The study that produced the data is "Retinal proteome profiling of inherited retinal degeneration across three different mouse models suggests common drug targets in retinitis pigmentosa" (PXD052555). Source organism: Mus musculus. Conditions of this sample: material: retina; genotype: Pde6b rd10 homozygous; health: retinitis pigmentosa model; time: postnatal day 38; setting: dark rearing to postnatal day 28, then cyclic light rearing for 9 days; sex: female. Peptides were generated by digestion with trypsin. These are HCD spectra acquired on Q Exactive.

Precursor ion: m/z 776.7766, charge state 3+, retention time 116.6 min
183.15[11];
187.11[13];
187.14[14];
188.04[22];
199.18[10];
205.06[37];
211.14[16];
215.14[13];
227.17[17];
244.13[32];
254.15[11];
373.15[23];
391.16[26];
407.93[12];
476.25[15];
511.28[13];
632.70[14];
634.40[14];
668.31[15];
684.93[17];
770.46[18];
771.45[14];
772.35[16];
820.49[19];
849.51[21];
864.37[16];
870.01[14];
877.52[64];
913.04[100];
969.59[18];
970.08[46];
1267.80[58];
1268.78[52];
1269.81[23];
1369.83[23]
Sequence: SVGM[Oxidation]IAGGTGITPMLQVIRAVLK
Confidence: strong
Formula: C102H182N28O29S2; Calculated monoisotopic mass: 2327.3069 Da; Explained intensity: 53%; Cleavages seen: 8 of 22; Protein match: NADH-cytochrome b5 reductase 3 (Cyb5r3, Q9DCN2); Location: 174-196; Protein's organism: Mus musculus; Measured neutral mass: 2327.308 Da; Order not fixed by the main ion series: S1-V2, T9-I11, P13-K23
Peak annotations:
183.15[11] ?;
187.11[13] b2;
187.14[14] int(IT-CO);
188.04[22] ?;
199.18[10] ?;
205.06[37] int(GM[Oxidation]);
211.14[16] ?;
215.14[13] int(IT);
227.17[17] ?;
244.13[32] b3;
254.15[11] ?;
373.15[23] b4-H2O;
391.16[26] b4;
407.93[12] ?;
476.25[15] ?;
511.28[13] ?;
632.70[14] ?;
634.40[14] y11++;
668.31[15] ?;
684.93[17] y12++;
770.46[18] ?;
771.45[14] ?;
772.35[16] ?;
820.49[19] y15++;
849.51[21] ?;
864.37[16] ?;
870.01[14] ?;
877.52[64] y17++;
913.04[100] y18++;
969.59[18] y19++;
970.08[46] ?;
1267.80[58] y11;
1268.78[52] ?;
1269.81[23] ?;
1369.83[23] ?